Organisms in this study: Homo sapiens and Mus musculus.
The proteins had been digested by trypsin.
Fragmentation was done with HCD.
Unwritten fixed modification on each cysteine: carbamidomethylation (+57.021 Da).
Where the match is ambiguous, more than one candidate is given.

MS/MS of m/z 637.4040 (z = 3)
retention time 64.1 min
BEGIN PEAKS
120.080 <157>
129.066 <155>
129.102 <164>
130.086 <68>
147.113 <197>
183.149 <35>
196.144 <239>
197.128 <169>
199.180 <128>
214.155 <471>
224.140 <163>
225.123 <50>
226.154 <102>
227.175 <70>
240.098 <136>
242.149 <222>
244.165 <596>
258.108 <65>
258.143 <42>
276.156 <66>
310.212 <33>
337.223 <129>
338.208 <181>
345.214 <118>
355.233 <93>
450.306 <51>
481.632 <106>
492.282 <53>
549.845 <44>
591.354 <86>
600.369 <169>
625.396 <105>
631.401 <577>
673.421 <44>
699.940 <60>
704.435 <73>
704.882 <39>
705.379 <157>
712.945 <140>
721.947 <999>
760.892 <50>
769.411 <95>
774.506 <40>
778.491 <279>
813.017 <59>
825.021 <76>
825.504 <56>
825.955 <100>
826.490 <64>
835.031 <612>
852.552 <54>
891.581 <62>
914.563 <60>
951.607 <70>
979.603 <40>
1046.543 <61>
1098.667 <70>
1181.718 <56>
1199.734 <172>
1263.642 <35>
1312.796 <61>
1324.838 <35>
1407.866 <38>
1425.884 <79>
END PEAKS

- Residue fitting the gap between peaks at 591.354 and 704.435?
  The match is leucine or isoleucine (L/I): gap 113.081, residue mass 113.084.

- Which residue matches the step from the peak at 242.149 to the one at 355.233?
  Here the gap is 113.084, a match for leucine or isoleucine (L/I) with its residue mass of 113.084.

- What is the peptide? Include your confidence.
  QILLPFRKPLIVFTPK (prob. 0.99)

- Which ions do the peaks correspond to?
  120.080,imm F
129.102,y1-18
130.086,y1-17
147.113,y1
199.180,int(IL-28)
214.155,a2
224.140,b2-18
225.123,b2-17
226.154,y2-18
227.175,int(IL)
242.149,b2
244.165,y2
337.223,b3-18
338.208,b3-17
345.214,y3
355.233,b3
450.306,b4-18
492.282,y4
591.354,y5
631.401,prec-18^3+
673.421,y11^2+
704.435,y6
712.945,y12-18^2+
721.947,y12^2+
778.491,y13^2+
825.021,b14-18^2+
825.504,b14-17^2+
835.031,y14^2+
891.581,y15^2+
914.563,y8
979.603,b8-17

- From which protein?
  2-oxoglutarate dehydrogenase complex component E1 (Ogdh, Q60597, Mus musculus), residues 845 to 860 (not unique: other genes encoding it, 1).